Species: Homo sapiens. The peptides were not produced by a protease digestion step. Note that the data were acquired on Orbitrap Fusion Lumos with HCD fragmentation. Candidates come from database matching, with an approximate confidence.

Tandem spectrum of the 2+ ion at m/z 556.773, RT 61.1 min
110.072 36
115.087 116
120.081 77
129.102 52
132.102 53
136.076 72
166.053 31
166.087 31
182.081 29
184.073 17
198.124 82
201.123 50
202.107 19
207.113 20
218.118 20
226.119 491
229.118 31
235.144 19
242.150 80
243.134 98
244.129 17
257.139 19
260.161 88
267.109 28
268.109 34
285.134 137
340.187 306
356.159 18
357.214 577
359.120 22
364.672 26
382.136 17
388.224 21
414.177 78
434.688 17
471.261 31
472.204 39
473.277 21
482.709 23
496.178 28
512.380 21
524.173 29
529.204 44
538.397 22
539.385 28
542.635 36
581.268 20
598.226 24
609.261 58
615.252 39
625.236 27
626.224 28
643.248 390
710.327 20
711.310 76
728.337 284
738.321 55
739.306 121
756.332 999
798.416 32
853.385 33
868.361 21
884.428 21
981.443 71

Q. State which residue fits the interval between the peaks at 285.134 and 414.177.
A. The spacing of 129.043 matches glutamate (E), whose residue mass is 129.043.

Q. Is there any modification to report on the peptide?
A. No, nothing to report.

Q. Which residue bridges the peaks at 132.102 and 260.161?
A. Gap: 128.059 | Match: glutamine (Q) | Residue mass: 128.059

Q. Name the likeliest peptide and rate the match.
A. {"FHEDNIPQL": "99%"}

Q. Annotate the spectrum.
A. 110.072 = imm. H; 120.081 = imm. F; 132.102 = y1; 198.124 = internal-PQ-CO; 226.119 = internal-PQ; 242.150 = y2-H2O; 243.134 = y2-NH3; 257.139 = a2; 260.161 = y2; 267.109 = internal-HE; 285.134 = b2; 340.187 = y3-NH3; 357.214 = y3; 359.120 = internal-EDN; 382.136 = internal-HED; 414.177 = b3; 472.204 = internal-EDNI; 482.709 = b8-NH3 2+; 496.178 = internal-HEDN; 529.204 = b4; 615.252 = a5; 625.236 = b5-H2O; 626.224 = b5-NH3; 643.248 = b5; 728.337 = a6; 738.321 = b6-H2O; 739.306 = b6-NH3; 756.332 = b6; 853.385 = b7; 981.443 = b8

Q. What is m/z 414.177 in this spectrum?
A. The signal at m/z 414.177 is annotated b3: the first 3 residues (FHE), charge 1+.